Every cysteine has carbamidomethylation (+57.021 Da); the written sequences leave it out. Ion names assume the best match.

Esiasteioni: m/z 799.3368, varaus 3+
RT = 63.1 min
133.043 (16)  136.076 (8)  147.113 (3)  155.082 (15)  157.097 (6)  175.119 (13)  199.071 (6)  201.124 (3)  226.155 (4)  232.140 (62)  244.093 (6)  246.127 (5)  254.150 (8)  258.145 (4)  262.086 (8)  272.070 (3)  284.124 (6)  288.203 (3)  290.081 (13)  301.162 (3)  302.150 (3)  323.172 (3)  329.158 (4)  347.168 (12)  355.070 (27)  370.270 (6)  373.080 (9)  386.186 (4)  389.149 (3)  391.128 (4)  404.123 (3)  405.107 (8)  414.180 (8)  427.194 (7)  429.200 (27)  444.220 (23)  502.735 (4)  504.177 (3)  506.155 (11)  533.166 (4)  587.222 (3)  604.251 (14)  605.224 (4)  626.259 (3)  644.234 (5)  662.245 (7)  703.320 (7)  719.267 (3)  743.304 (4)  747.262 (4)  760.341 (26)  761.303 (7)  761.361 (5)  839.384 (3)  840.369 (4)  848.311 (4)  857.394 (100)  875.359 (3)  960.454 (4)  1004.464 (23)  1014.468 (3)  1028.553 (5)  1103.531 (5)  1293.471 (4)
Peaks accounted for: 175.119 y_1 +R, 232.140 y_2 +G, 347.168 y_3 +N[+0.9840], 444.220 y_4 +P, 604.251 y_5 +C, 703.320 y_6 +V, 760.341 y_7 +G, 857.394 y_8 +P, 429.200 y_8 2+, 1004.464 y_9 +F, 502.735 y_9 2+, 1103.531 y_10 +V, 157.097 b_2 +GV, 258.145 b_3 +T, 662.245 b_6 +CED, 875.359 b_8 +VN, 1293.471 b_11 +ECE, 329.158 y_3-H2O, 427.194 y_4-NH3, 587.222 y_5-NH3, 840.369 y_8-NH3, 644.234 b_6-H2O, 743.304 b_7-H2O, 155.082 internal PG, 201.124 internal VT, 244.093 internal NE, 254.150 internal PGV, 262.086 internal TC, 272.070 internal CE-H2O, 290.081 internal CE, 302.150 internal FPG, 389.149 internal CEV, 391.128 internal TCE, 404.123 internal NEC, 405.107 internal CED, 414.180 internal PGVC, 504.177 internal CEDV, 506.155 internal TCED, 533.166 internal NECE, 626.259 internal PGVCPN[+0.9840], 133.043 imm C(cam)
Peptide: GVTCEDVNECEVFPGVCPN[+0.9840]GR - almost certain, 99%
Monoisotopic mass: 2394.9879 Da; Bonds covered: 14 of 20

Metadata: This one is from Homo sapiens. Experimental condition: clinical group: histologically normal; time: fetal; material: ovary; extract: SDS-PAGE gel protein fractionation; method: gel fractionation, LTQ Orbitrap Velos; fraction: 01. Digestion: trypsin. The fragmentation method was HCD.